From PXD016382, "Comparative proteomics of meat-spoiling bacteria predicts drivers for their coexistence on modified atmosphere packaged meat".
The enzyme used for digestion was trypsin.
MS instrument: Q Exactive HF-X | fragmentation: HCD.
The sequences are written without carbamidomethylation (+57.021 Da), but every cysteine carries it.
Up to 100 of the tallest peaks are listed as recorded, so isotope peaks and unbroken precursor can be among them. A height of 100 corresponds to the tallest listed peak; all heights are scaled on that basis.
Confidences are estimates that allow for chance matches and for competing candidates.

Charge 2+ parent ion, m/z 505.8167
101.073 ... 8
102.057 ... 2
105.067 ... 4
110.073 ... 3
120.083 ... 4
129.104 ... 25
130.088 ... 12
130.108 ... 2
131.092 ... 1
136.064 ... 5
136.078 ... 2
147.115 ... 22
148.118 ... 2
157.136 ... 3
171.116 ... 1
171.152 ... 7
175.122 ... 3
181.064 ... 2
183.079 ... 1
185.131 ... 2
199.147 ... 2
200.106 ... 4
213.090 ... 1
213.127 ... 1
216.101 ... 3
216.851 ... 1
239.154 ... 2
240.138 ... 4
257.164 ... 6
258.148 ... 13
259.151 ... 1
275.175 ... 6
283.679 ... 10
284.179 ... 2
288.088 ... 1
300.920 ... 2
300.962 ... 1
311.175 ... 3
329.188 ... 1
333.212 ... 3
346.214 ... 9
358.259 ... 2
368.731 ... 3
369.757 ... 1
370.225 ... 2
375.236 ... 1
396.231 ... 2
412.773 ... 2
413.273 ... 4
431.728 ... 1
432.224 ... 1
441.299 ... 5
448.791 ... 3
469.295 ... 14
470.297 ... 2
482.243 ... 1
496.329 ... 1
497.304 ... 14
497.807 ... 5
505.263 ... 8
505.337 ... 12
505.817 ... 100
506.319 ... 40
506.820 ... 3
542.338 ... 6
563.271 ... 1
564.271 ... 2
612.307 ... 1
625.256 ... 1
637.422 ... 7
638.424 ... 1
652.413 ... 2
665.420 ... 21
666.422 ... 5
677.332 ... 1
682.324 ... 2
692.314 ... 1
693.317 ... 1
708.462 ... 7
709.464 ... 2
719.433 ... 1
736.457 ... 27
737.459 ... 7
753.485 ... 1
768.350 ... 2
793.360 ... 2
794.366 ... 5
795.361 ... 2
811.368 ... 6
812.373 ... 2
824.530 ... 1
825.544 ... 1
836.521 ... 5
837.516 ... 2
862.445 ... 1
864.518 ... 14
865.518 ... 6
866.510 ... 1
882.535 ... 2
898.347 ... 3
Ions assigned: 147.115 (y1) | 275.175 (y2) | 346.214 (y3) | 542.338 (y5) | 370.225 (b3) | 469.295 (b4) | 283.679 (b5++) | 665.420 (b6) | 333.212 (b6++) | 736.457 (b7) | 368.731 (b7++) | 864.518 (b8) | 129.104 (y1-H2O) | 130.088 (y1-NH3) | 257.164 (y2-H2O) | 258.148 (y2-NH3) | 329.188 (y3-NH3) | 239.154 (b2-NH3) | 719.433 (b7-NH3) | 441.299 (a4) | 637.422 (a6) | 708.462 (a7) | 836.521 (a8) | 497.304 (p-NH3++) | 505.817 (p++) | 171.116 (int VA) | 200.106 (int AQ) | 311.175 (int NVP) | 396.231 (int PVAQ) | 101.073 (imm Q) | 130.108 (y1-H2O isotope) | 131.092 (y1-NH3 isotope) | 148.118 (y1 isotope) | 259.151 (y2-NH3 isotope) | 284.179 (b5++ isotope) | 470.297 (b4 isotope) | 497.807 (p-NH3++ isotope) | 506.319 (p++ isotope) | 506.820 (p++ 2nd isotope) | 638.424 (a6 isotope) | 666.422 (b6 isotope) | 709.464 (a7 isotope) | 737.459 (b7 isotope) | 865.518 (b8 isotope)
Best hit: RVNVPVAQK - 99%
Chemical formula: C44H79N15O12; Mass error: +15.4 ppm; Explained intensity: 76%; Backbone bonds with an ion: 6 of 8; Protein: Uncharacterized protein (BTBSAS_110049, A0A1D2KJ00); Residues: 114-122; Taxon: Brochothrix thermosphacta; Residues the ladder does not order: R1-N3